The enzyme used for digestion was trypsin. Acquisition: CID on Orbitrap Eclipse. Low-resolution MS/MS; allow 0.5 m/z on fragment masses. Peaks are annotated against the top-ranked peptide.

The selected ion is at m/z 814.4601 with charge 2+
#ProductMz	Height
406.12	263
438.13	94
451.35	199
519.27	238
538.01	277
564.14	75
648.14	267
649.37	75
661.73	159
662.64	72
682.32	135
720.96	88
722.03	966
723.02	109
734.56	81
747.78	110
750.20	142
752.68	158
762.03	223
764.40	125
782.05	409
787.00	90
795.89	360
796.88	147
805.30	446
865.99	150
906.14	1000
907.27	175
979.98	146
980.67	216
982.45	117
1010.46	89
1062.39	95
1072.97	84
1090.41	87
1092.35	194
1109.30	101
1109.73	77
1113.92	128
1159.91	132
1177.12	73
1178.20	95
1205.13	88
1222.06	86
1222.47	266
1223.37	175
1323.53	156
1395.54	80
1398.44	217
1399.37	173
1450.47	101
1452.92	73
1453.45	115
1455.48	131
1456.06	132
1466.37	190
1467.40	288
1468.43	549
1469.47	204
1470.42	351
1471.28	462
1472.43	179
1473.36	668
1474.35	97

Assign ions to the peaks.
451.35 y1 +K[TMTpro] | 538.01 y2 +S | 722.03 y4 +PS | 1109.30 y8 | 1222.47 y9 +L | 406.12 b1 +[TMTpro]-T | 519.27 b2 +L | 648.14 b3 +E | 762.03 b4 +N | 906.14 b6 +GS | 1090.41 b8 +PS | 1177.12 b9 +S | 1092.35 y8-NH3 | 805.30 precursor-H2O++ | 723.02 y4 isotope | 907.27 b6 isotope | 1223.37 y9 isotope

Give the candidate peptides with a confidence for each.
[TMTpro]-TLENGSPSSK[TMTpro] 0.99

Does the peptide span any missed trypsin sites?
None present.